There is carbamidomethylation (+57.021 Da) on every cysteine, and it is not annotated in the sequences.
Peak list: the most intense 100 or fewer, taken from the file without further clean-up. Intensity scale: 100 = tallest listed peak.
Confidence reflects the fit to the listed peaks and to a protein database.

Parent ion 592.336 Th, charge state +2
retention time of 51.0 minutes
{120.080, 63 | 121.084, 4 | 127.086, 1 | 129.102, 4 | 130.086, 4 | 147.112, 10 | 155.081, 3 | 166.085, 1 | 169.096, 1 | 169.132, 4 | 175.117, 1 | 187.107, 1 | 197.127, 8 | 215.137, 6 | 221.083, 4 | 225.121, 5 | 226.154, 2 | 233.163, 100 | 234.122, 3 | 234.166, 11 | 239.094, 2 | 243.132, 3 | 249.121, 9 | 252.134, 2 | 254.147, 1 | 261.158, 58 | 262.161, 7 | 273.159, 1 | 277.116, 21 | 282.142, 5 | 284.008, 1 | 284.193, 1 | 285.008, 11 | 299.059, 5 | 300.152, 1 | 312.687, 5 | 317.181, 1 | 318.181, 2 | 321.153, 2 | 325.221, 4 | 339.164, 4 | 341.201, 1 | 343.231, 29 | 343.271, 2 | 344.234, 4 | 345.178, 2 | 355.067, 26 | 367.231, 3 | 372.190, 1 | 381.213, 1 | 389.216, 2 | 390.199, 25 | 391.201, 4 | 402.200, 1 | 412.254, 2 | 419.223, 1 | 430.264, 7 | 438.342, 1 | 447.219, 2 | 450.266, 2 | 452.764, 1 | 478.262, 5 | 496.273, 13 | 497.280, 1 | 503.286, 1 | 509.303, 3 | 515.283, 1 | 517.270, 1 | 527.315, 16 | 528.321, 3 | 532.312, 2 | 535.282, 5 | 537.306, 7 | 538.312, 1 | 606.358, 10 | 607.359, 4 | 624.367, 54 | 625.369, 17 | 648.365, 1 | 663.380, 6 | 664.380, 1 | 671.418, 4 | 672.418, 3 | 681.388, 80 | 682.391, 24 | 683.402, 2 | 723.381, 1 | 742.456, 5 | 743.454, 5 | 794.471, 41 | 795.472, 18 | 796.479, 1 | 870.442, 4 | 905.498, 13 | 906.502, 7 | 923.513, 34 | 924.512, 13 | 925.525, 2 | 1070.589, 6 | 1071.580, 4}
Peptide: LFQ(deam)LGPPSPVK
Chance of being right: 99%
Formula: C57H90N12O15
Calculated mass: 1182.6649 Da
Stretches of unproven order: P9-V10
Identified fragments: 120.08 [F immonium]; 121.08 [F immonium isotope]; 127.09 [int(GP-CO)]; 129.10 [y1-H2O]; 130.09 [y1-NH3]; 147.11 [y1]; 155.08 [int(GP)]; 169.13 [int(PV-CO)]; 197.13 [int(PV)]; 215.14 [int(Q(deam)L-CO)]; 233.16 [a2]; 234.17 [a2 isotope]; 243.13 [int(Q(deam)L)]; 249.12 [int(FQ(deam)-CO)]; 252.13 [int(GPP)]; 261.16 [b2]; 262.16 [b2 isotope]; 277.12 [int(FQ(deam))]; 282.14 [int(PPS)]; 300.15 [int(Q(deam)LG)]; 312.69 [y6++]; 325.22 [y3-H2O]; 339.16 [int(GPPS)]; 341.20 [y7++]; 343.23 [y3]; 344.23 [y3 isotope]; 372.19 [b3-H2O]; 381.21 [int(PSPV)]; 390.20 [b3]; 391.20 [b3 isotope]; 412.25 [y4-H2O]; 430.26 [y4]; 447.22 [int(FQ(deam)LG)]; 478.26 [int(PPSPV)]; 503.29 [b4]; 509.30 [y5-H2O]; 527.32 [y5]; 528.32 [y5 isotope]; 606.36 [y6-H2O]; 607.36 [y6-H2O isotope]; 624.37 [y6]; 625.37 [y6 isotope]; 663.38 [y7-H2O]; 664.38 [y7-H2O isotope]; 681.39 [y7]; 682.39 [y7 isotope]; 794.47 [y8]; 795.47 [y8 isotope]; 796.48 [y8 2nd isotope]; 905.50 [y9-H2O]; 906.50 [y9-H2O isotope]; 923.51 [y9]; 924.51 [y9 isotope]; 1070.59 [y10]

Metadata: Sample source (organism): Homo sapiens. Cleavage enzyme: trypsin. These are HCD spectra.